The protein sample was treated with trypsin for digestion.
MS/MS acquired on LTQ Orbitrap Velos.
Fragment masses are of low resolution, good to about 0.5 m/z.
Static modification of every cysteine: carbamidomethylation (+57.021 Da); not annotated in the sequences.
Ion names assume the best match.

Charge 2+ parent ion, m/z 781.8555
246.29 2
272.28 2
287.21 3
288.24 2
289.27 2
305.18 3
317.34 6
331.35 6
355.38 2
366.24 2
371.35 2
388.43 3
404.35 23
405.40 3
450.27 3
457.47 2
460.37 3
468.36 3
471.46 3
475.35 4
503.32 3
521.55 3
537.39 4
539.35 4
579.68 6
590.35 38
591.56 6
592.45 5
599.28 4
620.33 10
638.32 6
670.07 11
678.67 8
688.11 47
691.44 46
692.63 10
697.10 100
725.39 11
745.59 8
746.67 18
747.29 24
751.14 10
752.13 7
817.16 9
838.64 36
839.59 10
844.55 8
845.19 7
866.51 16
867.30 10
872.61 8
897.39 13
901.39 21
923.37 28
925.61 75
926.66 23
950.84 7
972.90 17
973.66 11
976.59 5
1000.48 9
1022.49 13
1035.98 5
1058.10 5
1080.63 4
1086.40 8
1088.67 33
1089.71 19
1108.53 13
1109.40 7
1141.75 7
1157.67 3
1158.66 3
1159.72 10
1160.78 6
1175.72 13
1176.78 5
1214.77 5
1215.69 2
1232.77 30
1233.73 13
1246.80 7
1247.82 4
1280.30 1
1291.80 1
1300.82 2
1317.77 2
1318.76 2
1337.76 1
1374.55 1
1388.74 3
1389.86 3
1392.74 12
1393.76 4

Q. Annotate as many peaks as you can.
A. 246.29 y2 +AR, 317.34 y3 +A, 404.35 y4 +S, 590.35 y5 +W, 691.44 y6 +T, 838.64 y7 +F, 925.61 y8 +S, 1088.67 y9 +Y, 1175.72 y10 +S, 1232.77 y11 +G, 1392.74 y12 +C, 697.10 y12++, 746.67 y13++ +V, 331.35 b3 +AVC, 388.43 b4 +G, 475.35 b5 +S, 638.32 b6 +Y, 725.39 b7 +S, 872.61 b8 +F, 1159.72 b10 +TW, 1246.80 b11 +S, 1317.77 b12 +A, 1388.74 b13 +A, 1157.67 y10-H2O, 1214.77 y11-H2O, 688.11 y12-H2O++, 457.47 b5-H2O, 620.33 b6-H2O, 1141.75 b10-H2O, 844.55 a8, 405.40 y4 isotope, 692.63 y6 isotope, 839.59 y7 isotope, 926.66 y8 isotope, 1089.71 y9 isotope, 1160.78 b10 isotope, 1176.78 y10 isotope, 1233.73 y11 isotope, 1247.82 b11 isotope, 1318.76 b12 isotope, 1389.86 b13 isotope, 1393.76 y12 isotope

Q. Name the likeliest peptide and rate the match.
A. AVCGSYSFTWSAAR
Confidence: secure, 99%

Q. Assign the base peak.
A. m/z 697.10 is identified as y12++, representing the last 12 residues (CGSYSFTWSAAR), charge 2+.

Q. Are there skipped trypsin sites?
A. No missed sites.

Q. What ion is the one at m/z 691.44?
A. The annotation at m/z 691.44 is y6, which stands for the last 6 residues (TWSAAR), charge 1+.

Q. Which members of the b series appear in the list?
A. b3, b4, b5, b6, b7, b8, b10, b11, b12 and b13.